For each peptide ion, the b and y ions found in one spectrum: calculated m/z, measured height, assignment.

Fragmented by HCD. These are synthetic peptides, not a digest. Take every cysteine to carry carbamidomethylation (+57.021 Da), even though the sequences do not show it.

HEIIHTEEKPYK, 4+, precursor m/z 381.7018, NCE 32
> 147.113 ... 500 = y1+
> 204.118 ... 540 = y3++
> 222.127 ... 40 = y5+++
> 247.142 ... 60 = b4++
> 267.109 ... 840 = b2+
> 268.166 ... 10 = y4++
> 310.176 ... 830 = y2+
> 315.672 ... 500 = b5++
> 344.510 ... 50 = y8+++
> 366.195 ... 370 = b6++
> 373.193 ... 30 = b9+++
> 380.193 ... 840 = b3+
> 382.205 ... 50 = y9+++
> 405.544 ... 40 = b10+++
> 407.229 ... 1000 = y3+
> 430.717 ... 270 = b7++
> 447.732 ... 60 = y7++
> 459.898 ... 70 = b11+++
> 493.277 ... 730 = b4+
> 495.238 ... 170 = b8++
> 516.261 ... 80 = y8++
> 535.324 ... 60 = y4+
> 559.285 ... 30 = b9++
> 630.336 ... 140 = b5+
> 664.366 ... 100 = y5+
> 731.383 ... 10 = b6+
> 793.409 ... 80 = y6+
> 860.426 ... 10 = b7+
> 894.457 ... 60 = y7+
> 989.469 ... 20 = b8+

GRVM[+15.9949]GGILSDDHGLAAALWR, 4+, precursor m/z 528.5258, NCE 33
> 175.119 ... 150 = y1+
> 259.131 ... 20 = b5++
> 287.642 ... 110 = b6++
> 361.198 ... 160 = y2+
> 460.234 ... 70 = b4+
> 474.282 ... 170 = y3+
> 497.783 ... 190 = y9++
> 517.255 ... 70 = b5+
> 545.319 ... 220 = y4+
> 555.296 ... 140 = y10++
> 574.277 ... 580 = b6+
> 612.810 ... 140 = y11++
> 616.357 ... 200 = y5+
> 656.326 ... 1000 = y12++
> 687.361 ... 720 = b7+
> 712.868 ... 730 = y13++
> 748.370 ... 120 = b15++
> 769.410 ... 70 = y14++
> 783.888 ... 30 = b16++
> 800.478 ... 170 = y7+
> 857.499 ... 490 = y8+
> 994.558 ... 30 = y9+

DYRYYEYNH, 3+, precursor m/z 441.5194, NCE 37
> 156.077 ... 1000 = y1+
> 218.103 ... 10 = b3++
> 270.120 ... 130 = y2+
> 279.098 ... 20 = b2+
> 433.183 ... 70 = y3+
> 435.199 ... 270 = b3+
> 522.730 ... 10 = y7++
> 562.226 ... 40 = y4+
> 598.262 ... 80 = b4+
> 761.325 ... 30 = b5+
> 890.368 ... 30 = b6+

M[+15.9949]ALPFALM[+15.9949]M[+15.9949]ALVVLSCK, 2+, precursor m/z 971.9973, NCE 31
> 147.113 ... 80 = y1+
> 219.080 ... 800 = b2+
> 307.143 ... 160 = y2+
> 332.164 ... 1000 = b3+
> 394.175 ... 350 = y3+
> 507.260 ... 280 = y4+
> 576.285 ... 70 = b5+
> 606.328 ... 280 = y5+
> 647.322 ... 60 = b6+
> 705.396 ... 90 = y6+
> 760.406 ... 30 = b7+
> 806.419 ... 360 = y14++
> 818.480 ... 100 = y7+
> 889.518 ... 80 = y8+
> 907.442 ... 100 = b8+
> 1036.553 ... 90 = y9+
> 1183.588 ... 100 = y10+
> 1296.672 ... 30 = y11+
> 1367.709 ... 60 = y12+
> 1549.819 ... 60 = b14+
> 1611.831 ... 160 = y14+

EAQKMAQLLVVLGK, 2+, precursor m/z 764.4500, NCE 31
> 147.113 ... 370 = y1+
> 201.087 ... 100 = b2+
> 204.134 ... 920 = y2+
> 317.218 ... 880 = y3+
> 329.146 ... 270 = b3+
> 416.287 ... 680 = y4+
> 450.734 ... 210 = b8++
> 457.241 ... 120 = b4+
> 507.276 ... 460 = b9++
> 515.355 ... 320 = y5+
> 556.810 ... 390 = b10++
> 588.281 ... 260 = b5+
> 600.381 ... 350 = y11++
> 606.344 ... 110 = b11++
> 628.439 ... 240 = y6+
> 659.318 ... 150 = b6+
> 664.410 ... 140 = y12++
> 699.929 ... 170 = y13++
> 741.523 ... 200 = y7+
> 787.377 ... 120 = b7+
> 869.582 ... 280 = y8+
> 900.461 ... 270 = b8+
> 940.619 ... 690 = y9+
> 1013.545 ... 360 = b9+
> 1071.659 ... 1000 = y10+
> 1112.613 ... 370 = b10+
> 1199.754 ... 380 = y11+
> 1211.682 ... 230 = b11+
> 1324.766 ... 50 = b12+

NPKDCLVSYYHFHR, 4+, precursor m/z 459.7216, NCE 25
> 175.119 ... 70 = y1+
> 298.656 ... 50 = y4++
> 308.131 ... 30 = b5++
> 312.178 ... 50 = y2+
> 337.159 ... 20 = y7+++
> 364.673 ... 30 = b6++
> 370.182 ... 30 = y8+++
> 380.188 ... 110 = y5++
> 455.225 ... 50 = b4+
> 459.246 ... 380 = y3+
> 459.880 ... 20 = b11+++
> 461.720 ... 120 = y6++
> 505.236 ... 1000 = y7++
> 542.261 ... 40 = y12+++
> 554.770 ... 540 = y8++
> 574.612 ... 290 = y13+++
> 596.305 ... 110 = y4+
> 611.312 ... 30 = y9++
> 615.255 ... 130 = b5+
> 728.340 ... 130 = b6+
> 748.841 ... 40 = y11++
> 759.369 ... 80 = y5+
> 922.432 ... 20 = y6+
> 1009.464 ... 10 = y7+

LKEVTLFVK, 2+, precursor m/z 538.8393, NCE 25
> 147.113 ... 80 = y1+
> 242.186 ... 380 = b2+
> 246.181 ... 40 = y2+
> 371.229 ... 110 = b3+
> 393.250 ... 40 = y3+
> 470.297 ... 40 = b4+
> 482.297 ... 460 = y8++
> 506.334 ... 30 = y4+
> 571.345 ... 20 = b5+
> 607.381 ... 120 = y5+
> 684.429 ... 20 = b6+
> 706.450 ... 180 = y6+
> 831.497 ... 30 = b7+
> 835.492 ... 1000 = y7+
> 930.566 ... 50 = b8+
> 963.587 ... 30 = y8+

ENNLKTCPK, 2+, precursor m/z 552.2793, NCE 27
> 244.093 ... 160 = b2+
> 244.166 ... 630 = y2+
> 358.136 ... 270 = b3+
> 404.196 ... 270 = y3+
> 430.737 ... 220 = y7++
> 487.758 ... 580 = y8++
> 505.244 ... 880 = y4+
> 633.339 ... 1000 = y5+
> 746.423 ... 240 = y6+
> 860.466 ... 260 = y7+

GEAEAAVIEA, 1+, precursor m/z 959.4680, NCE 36
> 187.071 ... 596 = b2+
> 219.098 ... 45 = y2+
> 258.108 ... 1000 = b3+
> 332.182 ... 34 = y3+
> 387.151 ... 292 = b4+
> 458.188 ... 348 = b5+
> 529.225 ... 438 = b6+
> 628.294 ... 79 = b7+

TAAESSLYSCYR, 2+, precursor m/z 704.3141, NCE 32
> 173.092 ... 1000 = b2+
> 175.119 ... 150 = y1+
> 244.129 ... 420 = b3+
> 338.182 ... 60 = y2+
> 373.172 ... 120 = b4+
> 460.204 ... 20 = b5+
> 498.213 ... 120 = y3+
> 547.236 ... 20 = b6+
> 585.245 ... 520 = y4+
> 748.308 ... 900 = y5+
> 861.392 ... 360 = y6+
> 948.424 ... 540 = y7+
> 1035.456 ... 960 = y8+
> 1164.499 ... 440 = y9+
> 1235.536 ... 440 = y10+
> 1306.573 ... 20 = y11+

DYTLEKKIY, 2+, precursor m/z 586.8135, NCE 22
> 182.081 ... 260 = y1+
> 279.098 ... 210 = b2+
> 295.165 ... 210 = y2+
> 380.145 ... 190 = b3+
> 397.245 ... 20 = y6++
> 423.260 ... 80 = y3+
> 439.735 ... 20 = b7++
> 447.768 ... 450 = y7++
> 493.229 ... 30 = b4+
> 496.277 ... 1000 = b8++
> 529.300 ... 560 = y8++
> 551.355 ... 160 = y4+
> 622.272 ... 80 = b5+
> 680.398 ... 150 = y5+
> 750.367 ... 20 = b6+
> 793.482 ... 140 = y6+
> 878.462 ... 210 = b7+
> 894.529 ... 160 = y7+
> 991.546 ... 130 = b8+